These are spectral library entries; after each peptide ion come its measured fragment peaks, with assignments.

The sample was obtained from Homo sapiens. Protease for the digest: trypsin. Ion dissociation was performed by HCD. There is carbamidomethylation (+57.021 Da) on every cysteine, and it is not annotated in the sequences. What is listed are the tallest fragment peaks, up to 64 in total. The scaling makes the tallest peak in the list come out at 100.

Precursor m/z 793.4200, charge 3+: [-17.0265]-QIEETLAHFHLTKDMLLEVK
110.072	29	imm H
120.081	42	imm F
129.103	60	y1-H2O
130.087	32	y1-NH3
136.076	8	?
147.113	39	y1
175.119	10	?
187.145	10	?
197.129	100	a2
213.088	17	int ET-H2O
225.123	36	b2
231.097	8	int ET
241.082	30	int EE-H2O
246.181	67	y2
259.092	37	int EE
285.135	24	int HF
324.119	11	?
326.172	8	a3
342.131	30	?
348.187	8	?
354.167	45	b3
356.171	8	int AHF
357.215	11	y3-H2O
375.223	8	y3
483.214	21	b4
488.307	19	y4
566.248	48	b5-H2O
570.306	7	?
581.287	9	?
584.252	36	b5
595.288	31	b10++
595.783	16	?
632.688	7	?
663.874	10	y11++
679.327	20	b6-H2O
710.147	7	?
710.255	7	?
713.044	8	?
732.435	17	y6
737.407	18	y12++
737.913	21	y12++ M+1
768.389	7	b7
787.414	21	p-H2O+++
805.938	39	y13++
841.461	66	y14++
847.459	28	y7
898.005	45	y15++
905.438	18	b8
937.480	7	b16-NH3++
948.530	47	y16++
953.993	7	?
975.558	20	y8
1004.532	23	y17-NH3++
1013.041	25	y17++
1067.044	10	b18++
1076.609	42	y9
1078.586	19	?
1180.651	9	?
1189.578	24	b10
1194.601	8	?
1326.760	9	y11
1327.740	11	?
1405.656	8	?
2240.643	10	?
Confidence: near certain